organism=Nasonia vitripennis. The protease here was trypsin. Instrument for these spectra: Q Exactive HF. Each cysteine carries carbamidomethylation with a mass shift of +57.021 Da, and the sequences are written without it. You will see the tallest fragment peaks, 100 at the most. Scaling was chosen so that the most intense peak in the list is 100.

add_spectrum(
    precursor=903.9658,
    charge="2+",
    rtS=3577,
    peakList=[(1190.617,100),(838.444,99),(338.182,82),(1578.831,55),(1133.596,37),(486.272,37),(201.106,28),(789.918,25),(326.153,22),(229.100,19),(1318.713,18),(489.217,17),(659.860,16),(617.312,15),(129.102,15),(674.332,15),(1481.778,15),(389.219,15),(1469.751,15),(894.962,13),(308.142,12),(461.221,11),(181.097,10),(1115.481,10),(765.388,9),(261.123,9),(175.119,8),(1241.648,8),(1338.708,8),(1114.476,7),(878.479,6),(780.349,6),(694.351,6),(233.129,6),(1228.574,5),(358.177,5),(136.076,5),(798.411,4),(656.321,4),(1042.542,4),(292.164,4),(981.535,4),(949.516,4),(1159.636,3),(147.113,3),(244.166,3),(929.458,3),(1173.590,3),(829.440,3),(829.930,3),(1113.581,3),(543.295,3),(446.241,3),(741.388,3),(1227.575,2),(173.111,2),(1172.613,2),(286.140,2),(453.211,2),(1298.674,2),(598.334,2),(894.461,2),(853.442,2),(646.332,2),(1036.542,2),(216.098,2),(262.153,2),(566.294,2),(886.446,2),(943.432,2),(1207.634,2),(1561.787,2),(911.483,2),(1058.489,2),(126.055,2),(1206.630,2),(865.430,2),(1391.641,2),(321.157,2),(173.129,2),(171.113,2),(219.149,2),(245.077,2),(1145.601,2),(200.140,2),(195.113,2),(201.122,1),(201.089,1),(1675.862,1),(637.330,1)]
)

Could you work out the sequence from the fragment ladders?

Given a precursor m/z of 903.9658 and a charge of 2+, the neutral mass equals 1805.917 Da.

With water plus a proton (19.018) as the starting point, the y ladder from the C-terminus reads:
y1 175.119: +156.101 = R
y2 338.182: +163.063 = Y
y3 453.211: +115.029 = D
y4 566.294: +113.083 = L/I
y5 637.330: +71.036 = A
y6 694.351: +57.021 = G
y7 765.388: +71.037 = A
y8 878.479: +113.091 = L/I
y9 949.516: +71.037 = A
y10 1036.542: +87.026 = S
y11 1133.596: +97.054 = P
y12 1190.617: +57.021 = G
y13 1318.713: +128.096 = K
y14 1481.778: +163.065 = Y
y15 1578.831: +97.053 = P
Spacing between the final y ion and MH+: 228.09 = perhaps D + L/I, or E + V, or M + P, or N + N (order unknown)

Start at 1.007 (a proton) and follow the b series from the N-terminus:
b2 229.100: +228.093 = perhaps D + L/I, or E + V, or M + P, or N + N (order unknown)
b3 326.153: +97.053 = P
b4 489.217: +163.064 = Y
b5 617.312: +128.095 = K
b6 674.332: +57.020 = G
b(n) 929.458: +255.126 = a stretch of undetermined residues
b(n) 1042.542: +113.084 = L/I
b(n) 1113.581: +71.039 = A
b(n) 1241.648: +128.067 = perhaps Q, or A + G (order unknown)
b(n) 1469.751: +228.103 = perhaps D + L/I, or E + V, or M + P, or N + N (order unknown)
MH+ less water exceeds the last b ion by 319.16, corresponding to perhaps R + Y (order unknown)

These singly charged ions give only part of the sequence: <gap 228.093>PYKGPSALAGALDYR. Read L as L or I.

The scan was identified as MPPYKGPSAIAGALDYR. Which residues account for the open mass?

The gap of 228.093 is MP, calculated 228.093.
Total: 1805.913 Da calculated, 1805.917 Da from the precursor.

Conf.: 0.99
Labelled peaks:
m/z 136.076: Y immonium
m/z 175.119: y1
m/z 195.113: internal PP
m/z 201.106: a2
m/z 229.100: b2
m/z 233.129: internal PY-CO
m/z 261.123: internal PY
m/z 292.164: internal YK
m/z 308.142: b3-H2O
m/z 321.157: y2-NH3
m/z 326.153: b3
m/z 338.182: y2
m/z 358.177: internal PPY
m/z 389.219: internal PYK
m/z 446.241: internal PYKG
m/z 453.211: y3
m/z 461.221: a4
m/z 486.272: internal PPYK
m/z 489.217: b4
m/z 543.295: internal PPYKG
m/z 566.294: y4
m/z 617.312: b5
m/z 637.330: y5
m/z 656.321: b6-H2O
m/z 659.860: y13^2
m/z 674.332: b6
m/z 694.351: y6
m/z 741.388: y14^2
m/z 765.388: y7
m/z 789.918: y15^2
m/z 829.440: y16-H2O^2
m/z 829.930: y16-NH3^2
m/z 838.444: y16^2
m/z 878.479: y8
m/z 894.962: precursor-H2O^2
m/z 929.458: b9
m/z 949.516: y9
m/z 1036.542: y10
m/z 1042.542: b10
m/z 1113.581: b11
m/z 1133.596: y11
m/z 1172.613: y12-H2O
m/z 1173.590: y12-NH3
m/z 1190.617: y12
m/z 1241.648: b13
m/z 1318.713: y13
m/z 1469.751: b15
m/z 1481.778: y14
m/z 1561.787: y15-NH3
m/z 1578.831: y15